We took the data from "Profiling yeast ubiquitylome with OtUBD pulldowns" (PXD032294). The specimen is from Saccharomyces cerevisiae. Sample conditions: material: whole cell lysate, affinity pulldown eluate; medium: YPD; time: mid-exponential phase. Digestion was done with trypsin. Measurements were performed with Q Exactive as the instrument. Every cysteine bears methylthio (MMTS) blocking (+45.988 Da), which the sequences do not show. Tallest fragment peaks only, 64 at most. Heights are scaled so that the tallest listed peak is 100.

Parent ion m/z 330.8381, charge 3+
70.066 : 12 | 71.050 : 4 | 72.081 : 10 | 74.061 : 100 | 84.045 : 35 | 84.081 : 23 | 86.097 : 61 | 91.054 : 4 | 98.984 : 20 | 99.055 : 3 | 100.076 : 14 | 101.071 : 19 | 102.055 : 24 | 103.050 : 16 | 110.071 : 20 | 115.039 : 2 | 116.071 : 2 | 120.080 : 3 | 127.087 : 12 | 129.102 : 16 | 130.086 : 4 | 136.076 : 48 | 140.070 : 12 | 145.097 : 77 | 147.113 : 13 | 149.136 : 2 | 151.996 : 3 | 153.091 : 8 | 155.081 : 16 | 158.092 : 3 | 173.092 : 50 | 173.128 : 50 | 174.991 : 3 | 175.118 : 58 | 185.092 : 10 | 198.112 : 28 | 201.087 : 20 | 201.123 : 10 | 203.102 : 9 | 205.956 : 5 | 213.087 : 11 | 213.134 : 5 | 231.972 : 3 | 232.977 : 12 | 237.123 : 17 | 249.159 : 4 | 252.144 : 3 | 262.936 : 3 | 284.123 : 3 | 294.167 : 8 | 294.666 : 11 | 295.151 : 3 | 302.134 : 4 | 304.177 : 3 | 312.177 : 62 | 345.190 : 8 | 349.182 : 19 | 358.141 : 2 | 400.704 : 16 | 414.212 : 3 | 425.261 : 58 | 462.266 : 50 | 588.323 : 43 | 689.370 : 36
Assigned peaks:
ion	m/z
y1 +R	175.118
y2 +H	312.177
y3 +L	425.261
y3^2	213.134
y4 +Y	588.323
y4^2	294.666
y5 +T	689.370
y5^2	345.190
b2 +TA	173.092
b3 +E	302.134
y1-17	158.092
y2-18	294.167
y2-17	295.151
y6-18^2	400.704
b2-18	155.081
b3-18	284.123
a1	74.061
a2	145.097
int AE	201.087
int YLH	414.212
Imm-E-18	84.045
Imm-L/I	86.097
Imm-E	102.055
Imm-H	110.071
Imm-Y	136.076
Peptide call: TAETYLHR
Assignment confidence: secure, 99%
PTMs: none; Mass error: -0.6 ppm; Bonds covered: 6 of 7; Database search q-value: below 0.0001; Protein match: ATP-dependent RNA helicase DHH1 (DHH1, P39517); Location: 363-370; Organism: Saccharomyces cerevisiae; Observed mass: 989.492 Da; Order taken from the database: T1-A2